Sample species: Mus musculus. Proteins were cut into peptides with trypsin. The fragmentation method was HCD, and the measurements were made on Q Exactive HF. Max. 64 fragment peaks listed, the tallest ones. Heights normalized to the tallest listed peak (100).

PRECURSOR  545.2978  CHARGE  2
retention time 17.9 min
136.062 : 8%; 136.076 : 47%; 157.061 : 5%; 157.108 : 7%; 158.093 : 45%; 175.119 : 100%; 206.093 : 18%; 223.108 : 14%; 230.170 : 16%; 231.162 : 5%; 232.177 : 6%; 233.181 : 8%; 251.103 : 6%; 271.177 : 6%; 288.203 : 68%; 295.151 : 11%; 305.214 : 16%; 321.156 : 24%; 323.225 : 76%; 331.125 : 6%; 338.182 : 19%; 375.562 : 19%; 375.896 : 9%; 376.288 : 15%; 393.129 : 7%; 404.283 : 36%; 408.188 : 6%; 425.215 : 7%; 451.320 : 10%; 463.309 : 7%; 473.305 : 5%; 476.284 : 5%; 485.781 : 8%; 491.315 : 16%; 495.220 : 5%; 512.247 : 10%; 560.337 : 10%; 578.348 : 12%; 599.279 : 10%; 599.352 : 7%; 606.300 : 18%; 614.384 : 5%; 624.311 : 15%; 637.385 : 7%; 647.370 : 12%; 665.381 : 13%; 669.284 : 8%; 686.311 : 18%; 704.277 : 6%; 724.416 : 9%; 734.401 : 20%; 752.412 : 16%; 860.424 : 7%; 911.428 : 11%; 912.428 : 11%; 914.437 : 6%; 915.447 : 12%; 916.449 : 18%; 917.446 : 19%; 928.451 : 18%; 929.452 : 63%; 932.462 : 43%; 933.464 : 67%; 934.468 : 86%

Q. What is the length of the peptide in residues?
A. It contains 7 residues.

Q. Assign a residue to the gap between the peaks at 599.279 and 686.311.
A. gap=87.032; residue=serine (S); residue mass=87.032

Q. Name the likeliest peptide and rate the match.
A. (tmtpro)-VSSSSYR (confidence 0.99)

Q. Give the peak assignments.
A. {"immonium Y": 136.076, "y1-H2O": 157.108, "y1-NH3": 158.093, "y1": 175.119, "tag ion": 305.214, "y2-NH3": 321.156, "y2": 338.182, "a1": 376.288, "b1": 404.283, "y3-NH3": 408.188, "y3": 425.215, "b2-H2O": 473.305, "b2": 491.315, "y4-NH3": 495.220, "y4": 512.247, "b3-H2O": 560.337, "b3": 578.348, "y5": 599.279, "a4": 637.385, "b4-H2O": 647.370, "b4": 665.381, "y6-NH3": 669.284, "y6": 686.311, "a5": 724.416, "b5-H2O": 734.401, "b5": 752.412}